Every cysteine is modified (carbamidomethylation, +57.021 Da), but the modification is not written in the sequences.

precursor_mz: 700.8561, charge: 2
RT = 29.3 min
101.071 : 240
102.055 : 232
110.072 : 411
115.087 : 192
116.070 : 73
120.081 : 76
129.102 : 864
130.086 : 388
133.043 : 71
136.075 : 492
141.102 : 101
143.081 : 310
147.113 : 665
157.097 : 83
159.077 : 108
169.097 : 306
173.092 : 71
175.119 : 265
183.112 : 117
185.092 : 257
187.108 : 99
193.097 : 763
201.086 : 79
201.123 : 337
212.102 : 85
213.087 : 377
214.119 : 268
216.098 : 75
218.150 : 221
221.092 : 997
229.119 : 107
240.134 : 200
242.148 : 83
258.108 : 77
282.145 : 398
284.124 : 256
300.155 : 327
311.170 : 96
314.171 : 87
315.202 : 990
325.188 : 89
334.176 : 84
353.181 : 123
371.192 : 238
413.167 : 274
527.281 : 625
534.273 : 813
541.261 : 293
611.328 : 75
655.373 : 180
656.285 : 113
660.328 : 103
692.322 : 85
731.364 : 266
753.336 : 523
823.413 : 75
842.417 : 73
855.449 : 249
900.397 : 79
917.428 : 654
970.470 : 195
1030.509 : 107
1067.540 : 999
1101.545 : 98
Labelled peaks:
101.071  imm Q
102.055  a1
129.102  y1-H2O
130.086  y1-NH3
147.113  y1
201.123  a2
218.150  y2
229.119  b2
242.148  int(VAA)
258.108  int(GEA)
282.145  b3-H2O
300.155  b3
353.181  b4-H2O
371.192  b4
660.328  y6
731.364  y7
900.397  y9-NH3
917.428  y9
1030.509  y10
1101.545  y11
Best candidate: EVAALGEAANEQAK
Confidence in the match: high, 99%
PTMs: none
Theoretical neutral mass: 1399.6943 Da
Error: +2.4 ppm
Intensity explained: 32%
Bond coverage: 8 of 13
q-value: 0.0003
Protein's organism: Phaeocystis antarctica
Precursor neutral mass: 1399.698 Da
Order taken from the database: E1-V2, G6-E7, A9-Q12

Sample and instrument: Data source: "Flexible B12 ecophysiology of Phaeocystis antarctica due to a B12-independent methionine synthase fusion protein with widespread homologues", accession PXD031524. The biological source of the sample is Phaeocystis antarctica. The proteins had been digested by trypsin. Instrument used: Q Exactive.